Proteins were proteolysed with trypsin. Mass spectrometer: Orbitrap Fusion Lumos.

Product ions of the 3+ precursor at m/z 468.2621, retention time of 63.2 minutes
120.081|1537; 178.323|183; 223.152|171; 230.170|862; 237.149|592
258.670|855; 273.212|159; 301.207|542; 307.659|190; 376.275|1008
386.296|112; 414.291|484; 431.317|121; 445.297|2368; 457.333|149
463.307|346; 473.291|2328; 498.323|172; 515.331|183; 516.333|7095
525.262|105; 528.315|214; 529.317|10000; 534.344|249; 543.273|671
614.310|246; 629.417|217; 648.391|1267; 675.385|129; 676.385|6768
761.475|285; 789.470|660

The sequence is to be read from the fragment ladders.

For precursor m/z 468.2621 and charge 3+: neutral mass 1401.764 Da.

y series | from C-terminus | start H2O + H+ (19.018):
y1 376.275: +357.257 = K(+229.16)
y2 543.273: +166.998 = S(+79.97)
y3 614.310: +71.037 = A
How far from the last y ion to MH+? 788.46 = a gap of unknown composition

b ladder from the N-terminus, baseline proton = 1.007:
b1 301.207: +300.200 = A with the terminal +229.16
b2 414.291: +113.084 = L/I
b3 529.317: +115.026 = D
b4 676.385: +147.068 = F
b5 789.470: +113.085 = L/I
Taking water and the last b ion from MH+ leaves 595.29 = a gap of unknown composition

The matching peptide is [TMT6plex]-ALDFIAS[Phospho]K[TMT6plex]; 1401.767 Da is its calculated mass. Note that the steps do not separate L from I.

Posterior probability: 99%
Assignments: 120.08 immonium F, 223.15 y2-H3PO4++, 230.17 cleaved tag, 258.67 y3-H3PO4++, 273.21 a1+, 301.21 b1+, 307.66 y3++, 376.28 y1+, 386.30 a2+, 414.29 b2+, 445.30 y2-H3PO4+, 516.33 y3-H3PO4+, 525.26 y2-H2O+, 529.32 b3+, 543.27 y2+, 614.31 y3+, 629.42 y4-H3PO4+, 648.39 a4+, 676.39 b4+, 761.48 a5+, 789.47 b5+